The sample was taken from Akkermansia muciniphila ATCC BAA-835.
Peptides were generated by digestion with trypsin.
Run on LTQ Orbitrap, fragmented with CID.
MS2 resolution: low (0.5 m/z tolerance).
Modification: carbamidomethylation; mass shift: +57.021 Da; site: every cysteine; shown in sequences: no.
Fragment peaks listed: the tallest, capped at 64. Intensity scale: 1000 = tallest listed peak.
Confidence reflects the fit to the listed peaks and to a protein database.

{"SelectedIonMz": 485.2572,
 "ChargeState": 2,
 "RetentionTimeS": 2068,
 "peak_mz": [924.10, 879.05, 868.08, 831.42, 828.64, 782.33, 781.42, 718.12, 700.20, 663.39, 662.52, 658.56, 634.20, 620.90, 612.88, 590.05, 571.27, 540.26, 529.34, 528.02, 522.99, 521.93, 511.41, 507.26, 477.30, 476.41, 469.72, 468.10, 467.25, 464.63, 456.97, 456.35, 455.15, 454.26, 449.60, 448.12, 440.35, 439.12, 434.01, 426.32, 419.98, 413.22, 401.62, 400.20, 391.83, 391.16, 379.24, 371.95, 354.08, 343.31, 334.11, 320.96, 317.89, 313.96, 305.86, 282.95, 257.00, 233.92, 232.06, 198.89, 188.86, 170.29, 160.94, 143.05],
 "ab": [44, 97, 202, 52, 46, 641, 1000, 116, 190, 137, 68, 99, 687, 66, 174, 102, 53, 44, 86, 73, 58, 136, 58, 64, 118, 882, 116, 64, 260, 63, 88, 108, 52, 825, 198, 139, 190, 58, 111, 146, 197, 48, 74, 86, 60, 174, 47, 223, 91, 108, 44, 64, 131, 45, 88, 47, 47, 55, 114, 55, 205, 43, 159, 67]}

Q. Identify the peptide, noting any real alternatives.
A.
* TSFWTLSK (0.95)

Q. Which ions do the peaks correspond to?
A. y6 781.42 | prec-H2O²⁺ 476.41 | y5 634.20 | y6+i 782.33 | b2 188.86 | y7 868.08 | y6²⁺ 391.16 | a2 160.94 | y4 448.12 | b4 521.93 | b3-H2O 317.89 | b6-H2O 718.12 | b4+i 522.99 | y2 233.92

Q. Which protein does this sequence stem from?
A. Methylmalonyl-CoA mutase (Amuc_1984, B2UNS9), residues 317 to 324.